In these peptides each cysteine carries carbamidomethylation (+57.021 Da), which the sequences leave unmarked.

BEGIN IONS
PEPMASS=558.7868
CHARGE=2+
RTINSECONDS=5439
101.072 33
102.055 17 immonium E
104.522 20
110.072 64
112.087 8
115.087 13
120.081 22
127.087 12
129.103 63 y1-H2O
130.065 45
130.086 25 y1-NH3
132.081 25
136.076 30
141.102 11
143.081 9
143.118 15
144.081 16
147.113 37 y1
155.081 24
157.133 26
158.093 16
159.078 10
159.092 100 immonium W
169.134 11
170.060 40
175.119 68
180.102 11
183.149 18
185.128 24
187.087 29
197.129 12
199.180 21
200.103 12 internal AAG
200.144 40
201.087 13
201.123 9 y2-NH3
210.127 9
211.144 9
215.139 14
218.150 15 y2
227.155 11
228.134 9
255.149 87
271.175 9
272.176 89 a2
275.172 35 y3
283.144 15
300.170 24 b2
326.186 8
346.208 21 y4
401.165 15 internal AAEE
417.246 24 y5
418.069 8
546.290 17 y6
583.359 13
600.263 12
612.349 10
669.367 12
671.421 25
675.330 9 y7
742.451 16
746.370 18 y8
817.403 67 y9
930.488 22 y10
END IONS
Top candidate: WLAAEEAAGAK - 99%
Calculated mass: 1115.5611 Da
Explained intensity: 39%
Bonds covered: 10 of 10
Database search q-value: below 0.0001
Residues whose order the peaks leave open: none

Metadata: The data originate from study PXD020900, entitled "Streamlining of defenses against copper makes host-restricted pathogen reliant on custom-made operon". Organism: Bordetella bronchiseptica. The sample: material: cells; medium: Stainer-Scholte medium. Enzyme used for proteolysis: trypsin. Acquisition instrument: Q Exactive.